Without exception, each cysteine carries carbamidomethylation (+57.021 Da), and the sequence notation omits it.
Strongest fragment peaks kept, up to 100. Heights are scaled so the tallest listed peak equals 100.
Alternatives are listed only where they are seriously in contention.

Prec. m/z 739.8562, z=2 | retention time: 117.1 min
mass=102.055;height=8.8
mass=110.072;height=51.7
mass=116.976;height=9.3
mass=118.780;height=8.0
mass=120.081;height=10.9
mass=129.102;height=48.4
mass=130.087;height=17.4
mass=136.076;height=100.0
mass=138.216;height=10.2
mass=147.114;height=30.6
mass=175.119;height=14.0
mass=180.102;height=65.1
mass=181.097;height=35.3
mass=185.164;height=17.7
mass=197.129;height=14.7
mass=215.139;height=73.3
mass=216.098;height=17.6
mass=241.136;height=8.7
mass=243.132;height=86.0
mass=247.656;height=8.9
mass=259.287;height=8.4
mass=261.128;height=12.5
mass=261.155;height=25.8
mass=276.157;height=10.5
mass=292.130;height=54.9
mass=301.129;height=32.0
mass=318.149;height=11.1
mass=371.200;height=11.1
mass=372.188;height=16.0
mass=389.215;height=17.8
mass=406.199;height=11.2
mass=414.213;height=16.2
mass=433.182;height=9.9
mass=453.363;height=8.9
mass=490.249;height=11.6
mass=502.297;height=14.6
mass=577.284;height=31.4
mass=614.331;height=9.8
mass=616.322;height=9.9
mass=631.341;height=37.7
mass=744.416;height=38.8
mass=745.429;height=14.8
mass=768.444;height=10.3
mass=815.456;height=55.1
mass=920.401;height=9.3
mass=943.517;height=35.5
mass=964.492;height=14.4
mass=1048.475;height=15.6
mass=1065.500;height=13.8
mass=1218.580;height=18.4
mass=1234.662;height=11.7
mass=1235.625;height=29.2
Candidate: LM(ox)GIEDNISVDEK
Est. probability: 0.90
Mods: oxidation on M2; Elemental formula: C61H103N15O25S; Precursor mass error: +0.6 ppm; Share of listed intensity explained: 18%; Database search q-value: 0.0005; Source protein: Fructose-bisphosphate aldolase (fba, P56109); Residues: 138-150; Protein's organism: Helicobacter pylori; Residues whose order the peaks leave open: L1-M2, E5-I8, V10-D11
Identified fragments: 102.055 [imm E]; 129.102 [y1-18]; 130.087 [y1-17]; 147.114 [y1]; 197.129 [b2-64]; 261.128 [b2]; 276.157 [y2]; 318.149 [b3]; 490.249 [y4]; 577.284 [y5]; 1048.475 [y9]; 1218.580 [y11]
Looks chimeric with: LEYQQALEIQNK (2+, m/z 738.89): 243.132 [b2]; 261.155 [y2]; 389.215 [y3]; 406.199 [b3]; 502.297 [y4]; 631.341 [y5]; 943.517 [y8]

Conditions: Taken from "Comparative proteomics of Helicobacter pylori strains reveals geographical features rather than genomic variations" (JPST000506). Conditions of this sample: organism: Helicobacter pylori. Peptides were generated by digestion with trypsin.